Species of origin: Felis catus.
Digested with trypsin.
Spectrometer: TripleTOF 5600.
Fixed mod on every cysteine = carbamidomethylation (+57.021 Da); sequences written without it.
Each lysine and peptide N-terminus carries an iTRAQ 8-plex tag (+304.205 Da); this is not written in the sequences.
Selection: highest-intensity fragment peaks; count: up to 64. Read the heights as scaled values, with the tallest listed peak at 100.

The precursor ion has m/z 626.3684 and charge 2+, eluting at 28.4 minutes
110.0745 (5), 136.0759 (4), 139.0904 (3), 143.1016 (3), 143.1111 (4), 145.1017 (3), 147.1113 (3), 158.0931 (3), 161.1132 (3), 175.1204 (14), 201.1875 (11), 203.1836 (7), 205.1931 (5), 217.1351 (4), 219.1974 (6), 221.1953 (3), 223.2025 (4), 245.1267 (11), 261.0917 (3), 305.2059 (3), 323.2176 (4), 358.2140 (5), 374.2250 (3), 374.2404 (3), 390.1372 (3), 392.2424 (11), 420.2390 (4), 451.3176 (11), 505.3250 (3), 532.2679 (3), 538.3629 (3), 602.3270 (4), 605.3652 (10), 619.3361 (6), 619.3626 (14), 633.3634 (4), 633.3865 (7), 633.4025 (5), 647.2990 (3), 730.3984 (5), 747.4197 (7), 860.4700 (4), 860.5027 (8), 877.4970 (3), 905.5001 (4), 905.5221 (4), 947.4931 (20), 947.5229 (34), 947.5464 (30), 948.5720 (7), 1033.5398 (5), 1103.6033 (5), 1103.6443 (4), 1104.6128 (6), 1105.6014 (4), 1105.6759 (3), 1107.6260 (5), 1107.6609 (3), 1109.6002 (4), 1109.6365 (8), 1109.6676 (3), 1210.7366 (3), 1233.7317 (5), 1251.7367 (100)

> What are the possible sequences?
SIQPFISR - very high, 99%

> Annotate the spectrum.
175.1204 is y1+, 619.3626 is y5+, 747.4197 is y6+, 860.5027 is y7+, 392.2424 is b1+, 505.3250 is b2+, 633.3865 is b3+, 877.4970 is b5+, 158.0931 is y1-NH3+, 245.1267 is y2-NH3+, 358.2140 is y3-NH3+, 602.3270 is y5-NH3+, 730.3984 is y6-NH3+, 860.4700 is b5-NH3+, 1251.7367 is parent+

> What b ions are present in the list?
b1, b2, b3 and b5.

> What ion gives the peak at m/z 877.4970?
m/z 877.4970: b5+, the first 5 residues (SIQPF), charge 1+.